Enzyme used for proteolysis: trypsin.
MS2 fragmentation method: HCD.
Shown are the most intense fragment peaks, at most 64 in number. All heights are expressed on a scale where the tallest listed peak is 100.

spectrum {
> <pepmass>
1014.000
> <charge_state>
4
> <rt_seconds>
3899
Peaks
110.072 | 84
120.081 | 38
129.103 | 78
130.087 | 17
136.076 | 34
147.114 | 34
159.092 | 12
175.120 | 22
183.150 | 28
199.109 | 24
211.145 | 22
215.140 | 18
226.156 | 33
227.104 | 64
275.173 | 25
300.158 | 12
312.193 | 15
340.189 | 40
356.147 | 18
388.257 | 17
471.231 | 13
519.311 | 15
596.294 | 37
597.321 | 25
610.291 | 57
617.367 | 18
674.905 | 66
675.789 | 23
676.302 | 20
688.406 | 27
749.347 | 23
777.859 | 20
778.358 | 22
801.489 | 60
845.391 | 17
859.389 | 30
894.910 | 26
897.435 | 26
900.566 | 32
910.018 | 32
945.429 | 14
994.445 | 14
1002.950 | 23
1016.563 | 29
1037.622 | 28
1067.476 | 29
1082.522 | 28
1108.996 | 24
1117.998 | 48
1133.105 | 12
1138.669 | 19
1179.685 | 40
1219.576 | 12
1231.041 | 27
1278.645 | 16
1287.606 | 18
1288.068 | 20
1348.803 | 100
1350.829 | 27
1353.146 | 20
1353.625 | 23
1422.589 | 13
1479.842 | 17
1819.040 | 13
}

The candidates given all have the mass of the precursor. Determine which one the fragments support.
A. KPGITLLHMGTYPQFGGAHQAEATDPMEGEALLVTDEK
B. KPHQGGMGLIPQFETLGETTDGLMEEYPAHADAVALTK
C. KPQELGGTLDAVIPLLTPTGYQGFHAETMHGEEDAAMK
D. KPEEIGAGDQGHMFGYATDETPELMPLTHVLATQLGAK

Final answer: D, KPEEIGAGDQGHMFGYATDETPELMPLTHVLATQLGAK. b and y ions matched in the spectrum: 2 for A, 2 for B, 2 for C and 31 for D.

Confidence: 0.99
Fragment matches:
immonium H 110.072
immonium F 120.081
y1-H2O+ 129.103
y1-NH3+ 130.087
immonium Y 136.076
y1+ 147.114
PL-CO internal 183.150
TP internal 199.109
PL internal 211.145
LT internal 215.140
b2+ 226.156
PE internal 227.104
y3+ 275.173
EIG internal 300.158
PLT internal 312.193
PEL internal 340.189
PEE internal 356.147
y4+ 388.257
PELM internal 471.231
y10++ 519.311
b5+ 597.321
b12++ 610.291
y6+ 617.367
y13++ 674.905
y7+ 688.406
b14++ 749.347
b15++ 777.859
b15++ isotope 778.358
y8+ 801.489
b16++ 859.389
b17++ 894.910
b9+ 897.435
y9+ 900.566
y17++ 910.018
b18++ 945.429
b19-NH3++ 994.445
b19++ 1002.950
y10+ 1037.622
b20++ 1067.476
b11+ 1082.522
b21-H2O++ 1108.996
b21++ 1117.998
y21++ 1133.105
y11+ 1138.669
b12+ 1219.576
b23++ 1231.041
y13+ 1348.803
y14+ 1479.842
y17+ 1819.040